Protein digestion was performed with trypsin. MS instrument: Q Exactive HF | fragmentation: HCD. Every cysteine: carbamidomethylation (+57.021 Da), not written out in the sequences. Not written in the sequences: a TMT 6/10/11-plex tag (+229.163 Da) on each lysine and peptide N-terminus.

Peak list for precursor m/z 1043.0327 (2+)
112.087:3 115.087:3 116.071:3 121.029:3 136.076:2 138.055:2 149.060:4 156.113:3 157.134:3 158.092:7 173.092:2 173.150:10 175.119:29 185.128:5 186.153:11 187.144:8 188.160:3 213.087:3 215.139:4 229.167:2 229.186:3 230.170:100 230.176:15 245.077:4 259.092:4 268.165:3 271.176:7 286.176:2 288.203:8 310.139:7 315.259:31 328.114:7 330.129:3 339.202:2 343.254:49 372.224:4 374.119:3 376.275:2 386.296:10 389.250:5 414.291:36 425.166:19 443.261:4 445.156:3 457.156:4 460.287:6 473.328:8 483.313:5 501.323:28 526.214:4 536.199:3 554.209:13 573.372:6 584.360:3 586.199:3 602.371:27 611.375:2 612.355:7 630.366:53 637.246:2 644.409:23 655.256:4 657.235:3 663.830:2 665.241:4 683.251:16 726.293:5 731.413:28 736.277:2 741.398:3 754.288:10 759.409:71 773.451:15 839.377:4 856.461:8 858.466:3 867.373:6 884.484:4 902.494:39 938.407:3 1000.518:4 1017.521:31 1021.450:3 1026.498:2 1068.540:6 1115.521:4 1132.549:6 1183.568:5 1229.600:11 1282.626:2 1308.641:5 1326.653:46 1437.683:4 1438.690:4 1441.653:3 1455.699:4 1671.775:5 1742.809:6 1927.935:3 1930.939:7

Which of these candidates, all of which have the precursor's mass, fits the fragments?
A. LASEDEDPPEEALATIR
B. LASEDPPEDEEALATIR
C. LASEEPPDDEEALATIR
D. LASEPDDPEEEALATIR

C

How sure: secure
Annotated peaks: 112.087: Imm-R-NH3, 157.134: internal AL-CO, 158.092: y1-NH3, 173.092: internal AT, 175.119: y1, 185.128: internal AL, 187.144: internal TI-CO, 213.087: internal PD, 215.139: internal TI, 230.170: cleaved tag, 245.077: internal DE, 259.092: internal EE, 268.165: internal LAT-H2O, 271.176: y2-NH3, 286.176: internal LAT, 288.203: y2, 310.139: internal PPD, 315.259: a1, 328.114: internal PDD, 330.129: internal EEA, 343.254: b1, 372.224: y3-NH3, 374.119: internal DEE, 386.296: a2, 389.250: y3, 414.291: b2, 425.166: internal PPDD, 443.261: y4-NH3, 445.156: internal DEEA, 457.156: internal PDDE, 460.287: y4, 473.328: a3, 483.313: b3-H2O, 501.323: b3, 554.209: internal PPDDE, 573.372: y5, 586.199: internal PDDEE, 602.371: a4, 612.355: b4-H2O, 630.366: b4, 644.409: y6, 657.235: internal PDDEEA, 663.830: y12++, 683.251: internal PPDDEE, 731.413: a5, 741.398: b5-H2O, 759.409: b5, 773.451: y7, 856.461: b6, 884.484: y8-H2O, 902.494: y8, 1017.521: y9, 1068.540: b8, 1115.521: y10-NH3, 1132.549: y10, 1183.568: b9, 1229.600: y11, 1308.641: y12-H2O, 1326.653: y12, 1437.683: y13-H2O, 1438.690: y13-H2O M+1, 1441.653: b11, 1455.699: y13, 1671.775: y15, 1742.809: y16